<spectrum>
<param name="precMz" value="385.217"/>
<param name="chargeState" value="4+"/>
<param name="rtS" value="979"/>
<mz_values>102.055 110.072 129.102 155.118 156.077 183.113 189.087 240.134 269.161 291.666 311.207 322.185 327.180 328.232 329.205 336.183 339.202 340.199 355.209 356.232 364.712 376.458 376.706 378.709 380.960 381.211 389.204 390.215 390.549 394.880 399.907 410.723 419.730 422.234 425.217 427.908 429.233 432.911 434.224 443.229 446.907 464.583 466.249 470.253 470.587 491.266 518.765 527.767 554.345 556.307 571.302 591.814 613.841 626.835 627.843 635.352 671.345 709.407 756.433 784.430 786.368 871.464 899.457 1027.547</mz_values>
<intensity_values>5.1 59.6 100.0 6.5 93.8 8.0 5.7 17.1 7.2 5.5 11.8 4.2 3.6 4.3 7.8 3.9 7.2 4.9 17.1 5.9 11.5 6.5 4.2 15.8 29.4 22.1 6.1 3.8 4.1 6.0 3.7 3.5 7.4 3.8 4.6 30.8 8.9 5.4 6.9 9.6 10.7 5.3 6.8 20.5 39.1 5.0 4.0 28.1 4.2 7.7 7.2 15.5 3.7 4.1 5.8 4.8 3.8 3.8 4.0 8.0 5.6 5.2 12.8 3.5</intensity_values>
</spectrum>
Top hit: KAGVKDTENRVALH, probability 0.99
Modifications: none
From protein: Probable N-acetyltransferase 14 (NAT14, Q8WUY8)
Organism: Homo sapiens
Residues whose order the peaks leave open: G3-V4, N9-V11
Annotation:
102.055,Imm-E
110.072,Imm-H
156.077,y1
183.113,b2-NH3
240.134,b3-NH3
269.161,y2
291.666,b6-NH3²⁺
322.185,y3-H2O
328.232,a4
339.202,b4-NH3
340.199,y3
355.209,y6²⁺
356.232,b4
380.960,p-NH3⁴⁺
381.211,p-NH3⁴⁺ isotope
394.880,y10³⁺
410.723,y7-H2O²⁺
419.730,y7²⁺
446.907,y12³⁺
470.253,y8²⁺
470.587,y13³⁺
518.765,y9-H2O²⁺
527.767,y9²⁺
591.814,y10²⁺
626.835,b12-NH3²⁺
635.352,b12²⁺
709.407,y6

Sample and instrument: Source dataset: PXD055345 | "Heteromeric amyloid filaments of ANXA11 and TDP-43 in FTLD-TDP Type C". Organism: Homo sapiens. Conditions of this sample: material: prefrontal cortex, sarkosyl-insoluble filament extract; clinical group: FTLD-TDP type C; extract: sarkosyl-insoluble, chymotrypsin digest; fraction: 1. Proteolysis was carried out with chymotrypsin. The spectra come from Q Exactive Plus, and fragmentation was by HCD.